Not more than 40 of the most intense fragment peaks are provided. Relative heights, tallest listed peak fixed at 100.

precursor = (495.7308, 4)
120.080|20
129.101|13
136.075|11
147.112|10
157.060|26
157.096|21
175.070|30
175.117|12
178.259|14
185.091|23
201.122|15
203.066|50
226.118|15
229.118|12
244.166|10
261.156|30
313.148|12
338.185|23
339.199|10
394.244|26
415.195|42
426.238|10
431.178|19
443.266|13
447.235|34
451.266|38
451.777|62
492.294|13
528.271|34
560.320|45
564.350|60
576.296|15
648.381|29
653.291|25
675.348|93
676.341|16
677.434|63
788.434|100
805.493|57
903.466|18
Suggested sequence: REEIFGLDTYAAGSTSPK, carrying a calcium ion in place of two protons (+37.947 Da) at an undetermined site
Match confidence: 0.40
Neutral mass: 1978.894 Da
Ions assigned: 675.348 = b5, 415.195 = b3, 528.271 = b4, 653.291 = y13^2, 157.096 = y3-18^2, 120.080 = imm F, 576.296 = y6, 129.101 = y1-18, 136.075 = imm Y, 147.112 = y1, 244.166 = y2

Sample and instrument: The sample: organism: Saccharomyces cerevisiae. Protease for the digest: trypsin. Fragmentation was carried out by HCD.